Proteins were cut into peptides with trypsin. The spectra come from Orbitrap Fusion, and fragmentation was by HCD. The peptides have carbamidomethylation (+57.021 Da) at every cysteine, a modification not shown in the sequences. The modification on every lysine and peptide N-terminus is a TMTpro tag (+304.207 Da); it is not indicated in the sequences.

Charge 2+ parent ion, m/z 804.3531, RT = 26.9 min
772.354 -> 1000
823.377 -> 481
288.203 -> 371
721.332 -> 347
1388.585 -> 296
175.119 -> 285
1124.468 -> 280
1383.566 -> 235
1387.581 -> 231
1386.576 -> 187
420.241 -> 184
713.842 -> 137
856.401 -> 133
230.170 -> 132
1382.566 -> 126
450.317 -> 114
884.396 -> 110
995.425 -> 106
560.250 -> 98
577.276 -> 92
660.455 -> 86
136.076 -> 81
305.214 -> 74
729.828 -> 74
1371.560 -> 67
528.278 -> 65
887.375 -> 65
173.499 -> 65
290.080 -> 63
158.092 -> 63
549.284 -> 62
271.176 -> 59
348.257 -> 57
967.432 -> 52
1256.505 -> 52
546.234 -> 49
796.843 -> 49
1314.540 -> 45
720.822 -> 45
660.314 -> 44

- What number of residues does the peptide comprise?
  It contains 10 residues.

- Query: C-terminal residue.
  R (arginine).

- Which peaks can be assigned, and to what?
  precursor-CH4SO^2 (772.354), y6-CH4SO (823.377), y2 (288.203), b4 (721.332), y1 (175.119), y9-CH4SO (1124.468), b1 (420.241), a5 (856.401), b5 (884.396), y8-CH4SO (995.425), y4-NH3 (560.250), y4 (577.276), Imm-Y (136.076), whole tag (305.214), y6 (887.375), y1-NH3 (158.092), b2 (549.284), y2-NH3 (271.176), b6-CH4SO (967.432), b8-CH4SO (1256.505), y5-CH4SO (660.314)

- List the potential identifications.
    DEGDYM[+15.9949]CELR (0.99)

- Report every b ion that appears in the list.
  b1, b2, b4 and b5.

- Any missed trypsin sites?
  No.

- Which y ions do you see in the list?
  y1, y2, y4 and y6.

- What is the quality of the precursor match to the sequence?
  The computed m/z is 804.3537; the error is therefore -0.7 ppm.